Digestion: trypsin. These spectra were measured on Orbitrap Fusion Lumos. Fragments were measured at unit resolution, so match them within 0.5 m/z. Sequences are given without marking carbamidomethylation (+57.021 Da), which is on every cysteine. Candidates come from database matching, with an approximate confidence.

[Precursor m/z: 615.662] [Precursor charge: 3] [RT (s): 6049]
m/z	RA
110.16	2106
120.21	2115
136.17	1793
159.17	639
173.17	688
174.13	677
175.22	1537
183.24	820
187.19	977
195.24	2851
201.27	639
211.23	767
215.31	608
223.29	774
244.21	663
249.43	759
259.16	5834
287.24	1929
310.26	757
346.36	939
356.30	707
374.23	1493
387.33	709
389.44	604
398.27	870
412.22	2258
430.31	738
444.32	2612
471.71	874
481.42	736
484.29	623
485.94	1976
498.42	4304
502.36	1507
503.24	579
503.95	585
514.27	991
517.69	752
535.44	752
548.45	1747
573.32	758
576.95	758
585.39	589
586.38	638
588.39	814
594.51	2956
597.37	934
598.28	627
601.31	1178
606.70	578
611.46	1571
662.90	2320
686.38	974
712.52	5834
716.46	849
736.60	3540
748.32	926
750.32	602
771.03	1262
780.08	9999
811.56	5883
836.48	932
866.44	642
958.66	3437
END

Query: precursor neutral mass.
First m/z − 1.00728, then × 3: 1843.964 Da.

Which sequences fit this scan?
(+42.01)-MLSFGGDHFVTLPLLR [good]

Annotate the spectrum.
y14++ 780.08
y7 811.56
a2 259.16
y6 712.52
y4 498.42
y13++ 736.60
y8 958.66
y5-NH3 594.51
b8++ 444.32
y12++ 662.90
Imm-F 120.21
Imm-H 110.16
b2 287.24
y9++ 548.45
y5 611.46
y1 175.22
b3 374.23
b9++ 517.69
y4-NH3 481.42
b3-H2O 356.30
b1 174.13
y3++ 201.27
b7 750.32

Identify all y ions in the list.
y1, y3, y4, y5, y6, y7, y8, y9, y12, y13 and y14.

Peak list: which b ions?
b1, b2, b3, b7, b8 and b9.

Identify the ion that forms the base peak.
m/z 780.08 is assigned as y14++, that is, the last 14 residues (SFGGDHFVTLPLLR), charge 2+.

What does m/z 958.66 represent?
Ion y8 is the peak at m/z 958.66: the last 8 residues (FVTLPLLR), charge 1+.